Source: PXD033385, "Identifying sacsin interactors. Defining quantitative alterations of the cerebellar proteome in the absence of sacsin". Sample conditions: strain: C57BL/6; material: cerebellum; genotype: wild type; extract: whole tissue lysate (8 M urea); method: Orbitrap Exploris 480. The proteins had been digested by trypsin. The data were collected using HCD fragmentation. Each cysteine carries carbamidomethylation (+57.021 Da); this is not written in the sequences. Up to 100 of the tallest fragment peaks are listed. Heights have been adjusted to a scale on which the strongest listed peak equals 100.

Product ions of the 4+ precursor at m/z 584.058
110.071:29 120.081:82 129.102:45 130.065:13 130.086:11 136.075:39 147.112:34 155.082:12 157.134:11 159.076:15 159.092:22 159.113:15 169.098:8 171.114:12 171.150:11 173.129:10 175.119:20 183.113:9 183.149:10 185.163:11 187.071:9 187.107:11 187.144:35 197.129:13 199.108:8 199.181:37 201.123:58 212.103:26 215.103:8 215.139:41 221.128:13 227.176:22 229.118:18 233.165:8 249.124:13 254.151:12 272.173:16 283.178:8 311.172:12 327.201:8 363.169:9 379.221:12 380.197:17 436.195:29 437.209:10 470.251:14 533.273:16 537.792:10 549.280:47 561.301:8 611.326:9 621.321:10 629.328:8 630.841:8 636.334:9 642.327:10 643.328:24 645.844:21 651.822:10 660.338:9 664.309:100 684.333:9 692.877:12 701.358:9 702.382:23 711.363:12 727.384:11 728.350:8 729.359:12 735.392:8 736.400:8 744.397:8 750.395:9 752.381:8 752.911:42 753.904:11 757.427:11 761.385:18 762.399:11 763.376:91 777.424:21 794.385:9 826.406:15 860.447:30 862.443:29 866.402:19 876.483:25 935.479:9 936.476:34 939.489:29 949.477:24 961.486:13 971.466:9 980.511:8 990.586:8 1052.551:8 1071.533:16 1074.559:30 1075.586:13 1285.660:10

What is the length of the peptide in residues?
Peptide length = 21 residues.

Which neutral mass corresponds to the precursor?
Result 2332.203 Da; calc: (m/z − 1.00728) × 4.

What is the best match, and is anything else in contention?
  LTGMAFRVPTPNVSVVDLTCR (0.99)

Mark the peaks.
m/z 120.081: imm F
m/z 175.119: y1
m/z 187.144: a2
m/z 197.129: b2-H2O
m/z 215.139: b2
m/z 254.151: b3-H2O
m/z 311.172: internal-PNV
m/z 380.197: b7-H2O++
m/z 436.195: y3
m/z 537.792: b10++
m/z 549.280: y4
m/z 621.321: y11-H2O++
m/z 664.309: y5
m/z 692.877: b13++
m/z 727.384: b14-H2O++
m/z 736.400: b14++
m/z 763.376: y6
m/z 862.443: y7
m/z 876.483: b8
m/z 949.477: y8
m/z 1071.533: b20-NH3++
m/z 1074.559: b10
m/z 1285.660: b12

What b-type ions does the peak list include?
b2, b8, b10, b12, b13 and b14.

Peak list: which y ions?
y1, y3, y4, y5, y6, y7 and y8.